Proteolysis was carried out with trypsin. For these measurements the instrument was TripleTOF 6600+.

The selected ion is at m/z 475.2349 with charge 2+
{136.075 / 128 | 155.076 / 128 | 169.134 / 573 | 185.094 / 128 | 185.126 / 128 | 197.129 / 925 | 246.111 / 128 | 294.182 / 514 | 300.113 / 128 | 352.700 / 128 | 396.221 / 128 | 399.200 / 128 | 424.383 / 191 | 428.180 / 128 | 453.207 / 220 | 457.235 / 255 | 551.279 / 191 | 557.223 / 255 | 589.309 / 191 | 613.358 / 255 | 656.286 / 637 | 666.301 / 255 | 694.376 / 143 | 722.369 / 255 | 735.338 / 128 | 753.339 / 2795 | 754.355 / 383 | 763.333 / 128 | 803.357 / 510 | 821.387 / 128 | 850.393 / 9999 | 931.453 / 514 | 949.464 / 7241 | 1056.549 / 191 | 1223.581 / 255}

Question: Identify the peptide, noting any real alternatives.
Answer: VPSDQEFK
Certainty: very high, 99%

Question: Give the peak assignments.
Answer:
| m/z | ion |
|---|---|
| 850.393 | y7+ |
| 949.464 | prec+ |
| 753.339 | y6+ |
| 197.129 | b2+ |
| 656.286 | b6+ |
| 169.134 | a2+ |
| 294.182 | y2+ |
| 803.357 | b7+ |
| 557.223 | internal PSDQE |
| 666.301 | y5+ |
| 551.279 | y4+ |
| 428.180 | internal PSDQ |
| 735.338 | y6-H2O+ |

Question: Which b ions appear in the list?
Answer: b2, b6 and b7.

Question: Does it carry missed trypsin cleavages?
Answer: There are none.

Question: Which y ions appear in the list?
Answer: y2, y4, y5, y6 and y7.

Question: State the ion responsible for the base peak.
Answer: The m/z 850.393 peak is y7+, meaning the last 7 residues (PSDQEFK), charge 1+.